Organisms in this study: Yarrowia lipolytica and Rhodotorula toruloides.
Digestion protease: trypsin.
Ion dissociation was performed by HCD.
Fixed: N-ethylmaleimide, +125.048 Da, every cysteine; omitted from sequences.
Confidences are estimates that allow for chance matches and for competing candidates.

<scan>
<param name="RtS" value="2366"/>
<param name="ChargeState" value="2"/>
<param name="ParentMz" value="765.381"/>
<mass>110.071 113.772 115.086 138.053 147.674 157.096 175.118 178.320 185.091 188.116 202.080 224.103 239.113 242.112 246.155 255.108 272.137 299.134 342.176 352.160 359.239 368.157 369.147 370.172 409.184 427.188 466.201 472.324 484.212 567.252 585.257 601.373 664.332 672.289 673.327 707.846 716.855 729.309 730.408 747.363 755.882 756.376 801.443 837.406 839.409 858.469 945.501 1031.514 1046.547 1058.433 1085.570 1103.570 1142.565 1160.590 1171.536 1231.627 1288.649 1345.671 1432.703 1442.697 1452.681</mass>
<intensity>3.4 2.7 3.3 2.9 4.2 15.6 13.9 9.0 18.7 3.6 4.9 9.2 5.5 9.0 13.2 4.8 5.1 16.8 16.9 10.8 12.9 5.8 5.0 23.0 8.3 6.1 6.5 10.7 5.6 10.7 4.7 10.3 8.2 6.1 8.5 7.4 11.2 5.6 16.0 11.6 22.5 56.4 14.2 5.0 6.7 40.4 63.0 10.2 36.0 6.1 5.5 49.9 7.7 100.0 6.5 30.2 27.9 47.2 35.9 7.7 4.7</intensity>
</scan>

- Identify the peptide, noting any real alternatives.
  PSGGAGGTSGAEEIIAR (0.99)

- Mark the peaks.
  175.118 (y1+ +R) | 246.155 (y2+ +A) | 359.239 (y3+ +I) | 472.324 (y4+ +I) | 601.373 (y5+ +E) | 730.408 (y6+ +E) | 801.443 (y7+ +A) | 858.469 (y8+ +G) | 945.501 (y9+ +S) | 1046.547 (y10+ +T) | 1103.570 (y11+ +G) | 1160.590 (y12+ +G) | 1231.627 (y13+ +A) | 1288.649 (y14+ +G) | 1345.671 (y15+ +G) | 673.327 (y15++) | 1432.703 (y16+ +S) | 716.855 (y16++) | 185.091 (b2+ +PS) | 242.112 (b3+ +G) | 299.134 (b4+ +G) | 370.172 (b5+ +A) | 427.188 (b6+ +G) | 484.212 (b7+ +G) | 585.257 (b8+ +T) | 672.289 (b9+ +S) | 729.309 (b10+ +G) | 1058.433 (b13+ +AEE) | 1171.536 (b14+ +I) | 1085.570 (y11-H2O+) | 1142.565 (y12-H2O+) | 664.332 (y15-H2O++) | 707.846 (y16-H2O++) | 224.103 (b3-H2O+) | 352.160 (b5-H2O+) | 409.184 (b6-H2O+) | 466.201 (b7-H2O+) | 567.252 (b8-H2O+) | 157.096 (a2+) | 342.176 (a5+) | 756.376 (precursor-H2O++) | 202.080 (int. SGG)